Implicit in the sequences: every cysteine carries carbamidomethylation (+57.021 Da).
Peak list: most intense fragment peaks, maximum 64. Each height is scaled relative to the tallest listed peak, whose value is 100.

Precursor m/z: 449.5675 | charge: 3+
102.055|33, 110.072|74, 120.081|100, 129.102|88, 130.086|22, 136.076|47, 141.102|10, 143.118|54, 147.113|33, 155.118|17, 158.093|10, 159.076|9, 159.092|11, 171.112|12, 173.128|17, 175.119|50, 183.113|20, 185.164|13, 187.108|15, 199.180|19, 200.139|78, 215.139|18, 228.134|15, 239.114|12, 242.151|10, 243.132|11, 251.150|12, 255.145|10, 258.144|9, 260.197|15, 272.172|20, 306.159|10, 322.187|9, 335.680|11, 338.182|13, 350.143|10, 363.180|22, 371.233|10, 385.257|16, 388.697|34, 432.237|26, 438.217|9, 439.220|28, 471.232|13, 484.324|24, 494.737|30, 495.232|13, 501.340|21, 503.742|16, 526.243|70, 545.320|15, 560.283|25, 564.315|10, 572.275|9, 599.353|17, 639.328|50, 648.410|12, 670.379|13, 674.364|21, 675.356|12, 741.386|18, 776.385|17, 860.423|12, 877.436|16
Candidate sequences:
1) NLLETHIYGMR, 99%
Modifications: none | Molecular formula: C59H95N17O17S | Precursor error: -0.4 ppm | Share of listed intensity explained: 47% | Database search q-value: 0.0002 | Neutral mass: 1345.681 Da | Residues the ladder does not order: N1-L2
Matched peaks:
102.055|33 = E immonium, 110.072|74 = H immonium, 120.081|100 = n/a, 129.102|88 = n/a, 130.086|22 = n/a, 136.076|47 = Y immonium, 141.102|10 = n/a, 143.118|54 = n/a, 147.113|33 = n/a, 155.118|17 = n/a, 158.093|10 = y1-NH3, 159.076|9 = n/a, 159.092|11 = n/a, 171.112|12 = n/a, 173.128|17 = n/a, 175.119|50 = y1, 183.113|20 = n/a, 185.164|13 = n/a, 187.108|15 = n/a, 199.180|19 = n/a, 200.139|78 = a2, 215.139|18 = internal LE-CO, 228.134|15 = b2, 239.114|12 = internal TH, 242.151|10 = n/a, 243.132|11 = internal LE, 251.150|12 = internal HI, 255.145|10 = n/a, 258.144|9 = n/a, 260.197|15 = n/a, 272.172|20 = n/a, 306.159|10 = y2, 322.187|9 = n/a, 335.680|11 = n/a, 338.182|13 = n/a, 350.143|10 = n/a, 363.180|22 = y3, 371.233|10 = n/a, 385.257|16 = n/a, 388.697|34 = y6^2, 432.237|26 = n/a, 438.217|9 = n/a, 439.220|28 = y7^2, 471.232|13 = internal HIYG, 484.324|24 = n/a, 494.737|30 = y8-H2O^2, 495.232|13 = y8-NH3^2, 501.340|21 = n/a, 503.742|16 = y8^2, 526.243|70 = y4, 545.320|15 = n/a, 560.283|25 = y9^2, 564.315|10 = n/a, 572.275|9 = n/a, 599.353|17 = n/a, 639.328|50 = y5, 648.410|12 = n/a, 670.379|13 = n/a, 674.364|21 = n/a, 675.356|12 = n/a, 741.386|18 = n/a, 776.385|17 = y6, 860.423|12 = n/a, 877.436|16 = y7

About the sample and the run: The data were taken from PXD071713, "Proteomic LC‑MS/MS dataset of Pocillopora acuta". Material from Pocillopora acuta was analysed. Sample details: material: whole larvae (pool of 10); time: stage 4 settler. For digestion, trypsin was used. Fragmentation by HCD; spectra measured on Q Exactive HF.